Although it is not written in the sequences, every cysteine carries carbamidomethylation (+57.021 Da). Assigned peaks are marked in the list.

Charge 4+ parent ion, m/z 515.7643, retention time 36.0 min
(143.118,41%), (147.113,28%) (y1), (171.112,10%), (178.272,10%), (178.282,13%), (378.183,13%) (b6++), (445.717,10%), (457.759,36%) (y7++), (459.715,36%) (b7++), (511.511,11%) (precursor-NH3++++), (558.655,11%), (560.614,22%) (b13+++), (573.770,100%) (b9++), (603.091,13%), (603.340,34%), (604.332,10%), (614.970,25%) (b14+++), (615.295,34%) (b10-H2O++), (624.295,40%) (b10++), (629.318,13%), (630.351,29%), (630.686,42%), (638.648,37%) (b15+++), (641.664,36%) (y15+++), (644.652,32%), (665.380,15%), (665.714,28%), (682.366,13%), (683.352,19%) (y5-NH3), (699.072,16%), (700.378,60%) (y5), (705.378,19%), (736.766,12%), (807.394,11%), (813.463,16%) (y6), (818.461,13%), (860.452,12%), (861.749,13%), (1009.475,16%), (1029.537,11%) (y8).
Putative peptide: HGFRQEYLDTLYRYAK
Certainty: high
Mods: none | Precursor error: +0.3 ppm | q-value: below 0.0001 | Measured neutral mass: 2059.028 Da | Order taken from the database: G2-E6, Y12-R13

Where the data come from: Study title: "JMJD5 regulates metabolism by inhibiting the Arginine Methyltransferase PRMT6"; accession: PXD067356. The study covers Homo sapiens and Mus musculus. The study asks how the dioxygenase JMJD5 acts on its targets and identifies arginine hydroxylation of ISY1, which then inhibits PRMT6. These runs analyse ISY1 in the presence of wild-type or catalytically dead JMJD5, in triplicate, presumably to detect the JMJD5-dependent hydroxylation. Cleaved with trypsin. MS2 spectra: HCD, acquired on Orbitrap Fusion Lumos.